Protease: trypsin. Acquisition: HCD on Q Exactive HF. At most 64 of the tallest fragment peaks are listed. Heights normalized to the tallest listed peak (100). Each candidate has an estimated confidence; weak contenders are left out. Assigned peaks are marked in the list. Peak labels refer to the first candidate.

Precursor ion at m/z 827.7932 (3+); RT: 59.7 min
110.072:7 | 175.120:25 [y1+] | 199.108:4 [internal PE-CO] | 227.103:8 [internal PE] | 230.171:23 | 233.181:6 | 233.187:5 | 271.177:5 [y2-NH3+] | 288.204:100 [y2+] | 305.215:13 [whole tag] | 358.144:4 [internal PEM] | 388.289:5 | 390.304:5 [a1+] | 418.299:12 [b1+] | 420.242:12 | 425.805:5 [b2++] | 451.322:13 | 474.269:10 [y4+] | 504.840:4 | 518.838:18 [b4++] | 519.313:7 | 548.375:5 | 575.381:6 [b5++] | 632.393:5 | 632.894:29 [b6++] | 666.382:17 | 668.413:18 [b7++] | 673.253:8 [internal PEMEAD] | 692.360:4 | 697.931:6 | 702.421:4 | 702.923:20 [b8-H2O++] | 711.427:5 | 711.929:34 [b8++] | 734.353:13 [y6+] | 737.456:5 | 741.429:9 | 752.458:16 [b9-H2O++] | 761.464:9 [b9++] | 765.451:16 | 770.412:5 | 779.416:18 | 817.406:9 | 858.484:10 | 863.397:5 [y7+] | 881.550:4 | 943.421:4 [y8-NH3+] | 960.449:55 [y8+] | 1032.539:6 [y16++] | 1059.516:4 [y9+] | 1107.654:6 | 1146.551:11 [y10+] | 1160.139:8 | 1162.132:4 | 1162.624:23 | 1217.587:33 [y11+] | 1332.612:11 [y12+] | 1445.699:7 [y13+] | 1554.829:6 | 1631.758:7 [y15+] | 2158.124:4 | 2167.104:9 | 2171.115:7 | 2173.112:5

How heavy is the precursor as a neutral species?
Neutral mass = 3 × (m/z − 1.00728) = 2480.358 Da.

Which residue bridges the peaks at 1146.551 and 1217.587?
The distance between the peaks is 71.036, which fits the residue mass of alanine (A), 71.037.

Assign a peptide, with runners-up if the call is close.
- (tmtpro)-LK(tmtpro)GEIDASVPEMEADLR [almost certain, 99%]